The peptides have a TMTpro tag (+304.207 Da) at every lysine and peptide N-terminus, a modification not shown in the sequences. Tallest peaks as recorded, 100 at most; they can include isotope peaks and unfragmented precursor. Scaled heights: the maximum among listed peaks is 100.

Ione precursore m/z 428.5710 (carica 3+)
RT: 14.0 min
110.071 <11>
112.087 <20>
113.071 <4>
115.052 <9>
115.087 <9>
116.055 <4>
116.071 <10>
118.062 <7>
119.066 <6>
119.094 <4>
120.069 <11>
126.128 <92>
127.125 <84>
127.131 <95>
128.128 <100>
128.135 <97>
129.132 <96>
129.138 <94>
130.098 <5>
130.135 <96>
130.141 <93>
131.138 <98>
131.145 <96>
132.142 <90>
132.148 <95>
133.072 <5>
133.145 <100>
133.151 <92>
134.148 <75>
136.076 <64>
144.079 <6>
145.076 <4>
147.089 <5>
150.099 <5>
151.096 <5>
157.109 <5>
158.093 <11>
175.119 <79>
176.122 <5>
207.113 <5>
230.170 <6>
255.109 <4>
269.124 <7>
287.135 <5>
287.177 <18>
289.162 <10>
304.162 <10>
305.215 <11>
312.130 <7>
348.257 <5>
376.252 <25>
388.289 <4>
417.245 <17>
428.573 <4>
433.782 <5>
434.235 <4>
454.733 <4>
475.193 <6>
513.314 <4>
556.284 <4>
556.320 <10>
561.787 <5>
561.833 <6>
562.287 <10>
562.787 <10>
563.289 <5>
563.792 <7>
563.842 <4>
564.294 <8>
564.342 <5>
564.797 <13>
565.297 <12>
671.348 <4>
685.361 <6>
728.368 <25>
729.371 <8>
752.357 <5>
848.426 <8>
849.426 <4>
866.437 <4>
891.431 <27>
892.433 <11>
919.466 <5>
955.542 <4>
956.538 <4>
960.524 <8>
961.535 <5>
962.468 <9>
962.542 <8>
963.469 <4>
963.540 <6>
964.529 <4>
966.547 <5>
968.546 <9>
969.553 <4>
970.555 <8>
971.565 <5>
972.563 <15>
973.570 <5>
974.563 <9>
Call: AYGDRIER
Match confidence: 0.99
Other contenders: n/a
Mods: only the fixed ones; Calculated monoisotopic mass: 1282.6954 Da; Error: -3.3 ppm; Matched intensity: 83%; Cleavages seen: 5 of 7; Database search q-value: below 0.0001; Source protein: Endoplasmin (HSP90B1, P14625); Location: 734-741; Species: Homo sapiens; Order not fixed by the main ion series: Y2-D4
Labelled peaks:
- 128.128: reporter ion
- 133.145: reporter ion
- 131.138: reporter ion
- 128.135: reporter ion
- 130.135: reporter ion
- 131.145: reporter ion
- 129.132: reporter ion
- 132.148: reporter ion
- 127.131: reporter ion
- 129.138: reporter ion
- 130.141: reporter ion
- 126.128: reporter ion
- 133.151: reporter ion
- 132.142: reporter ion
- 127.125: reporter ion
- 175.119: y(1)
- 134.148: reporter ion
- 136.076: imm. Y
- 891.431: y(7)-NH3
- 376.252: b(1)
- 728.368: y(6)-NH3
- 112.087: imm. R-NH3
- 287.177: y(4)²⁺
- 417.245: y(3)
- 892.433: y(7)-NH3+i
- 305.215: intact tag
- 158.093: y(1)-NH3
- 556.320: y(4)-NH3
- 304.162: y(2)
- 729.371: y(6)-NH3+i
- 962.542: b(6)-H2O
- 963.540: b(6)-H2O+i
- 348.257: a(1)
- 157.109: y(1)-H2O
- 176.122: y(1)+i
- 287.135: y(2)-NH3
- 428.573: precursor³⁺
- 454.733: y(7)²⁺
- 434.235: b(5)²⁺
- 671.348: y(5)-NH3

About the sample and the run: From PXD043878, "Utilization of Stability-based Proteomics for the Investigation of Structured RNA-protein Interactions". The sample under study is from Homo sapiens. Conditions of this sample: strain: LNCaP; material: nuclear lysate. Protease used: trypsin. Mass spectrometer: Orbitrap Exploris 480. Fragmentation method: HCD.